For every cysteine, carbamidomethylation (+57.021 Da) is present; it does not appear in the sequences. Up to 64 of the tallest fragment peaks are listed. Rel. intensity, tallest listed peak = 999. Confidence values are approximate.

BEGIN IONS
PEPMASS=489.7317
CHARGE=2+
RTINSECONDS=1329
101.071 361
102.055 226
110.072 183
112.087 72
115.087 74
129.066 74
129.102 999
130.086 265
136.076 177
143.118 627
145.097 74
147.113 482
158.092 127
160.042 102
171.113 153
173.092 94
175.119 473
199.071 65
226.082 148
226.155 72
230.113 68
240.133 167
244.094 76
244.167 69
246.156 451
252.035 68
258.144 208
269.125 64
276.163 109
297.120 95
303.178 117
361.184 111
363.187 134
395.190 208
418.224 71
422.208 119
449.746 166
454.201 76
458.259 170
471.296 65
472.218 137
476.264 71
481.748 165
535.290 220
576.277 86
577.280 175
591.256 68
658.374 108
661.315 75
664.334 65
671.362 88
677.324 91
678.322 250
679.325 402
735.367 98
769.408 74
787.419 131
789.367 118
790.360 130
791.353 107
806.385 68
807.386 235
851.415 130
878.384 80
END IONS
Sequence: ENAELM(ox)QK (99%)
Chemical formula: C39H67N11O16S; Precursor mass error: +0.1 ppm; Matched intensity: 32%; Bonds covered: 5 of 7; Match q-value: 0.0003; Protein's organism: Mus musculus; Observed mass: 977.449 Da
Identified fragments: y1 at 147.11; y3 at 422.21; y4 at 535.29; y5 at 664.33; y6 at 735.37; b2 at 244.09; y1-H2O at 129.10; y1-NH3 at 130.09; y2-NH3 at 258.14; y4-CH4SO at 471.30; b2-H2O at 226.08; b3-H2O at 297.12; a1 at 102.06; Imm-Q at 101.07

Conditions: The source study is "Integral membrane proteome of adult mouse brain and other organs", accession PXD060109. Organism(s): Mus musculus. Recorded for this sample: genotype: wild type; material: lung; extract: integral membrane fraction (carbonate-extracted); time: adult. Peptides were generated by digestion with trypsin.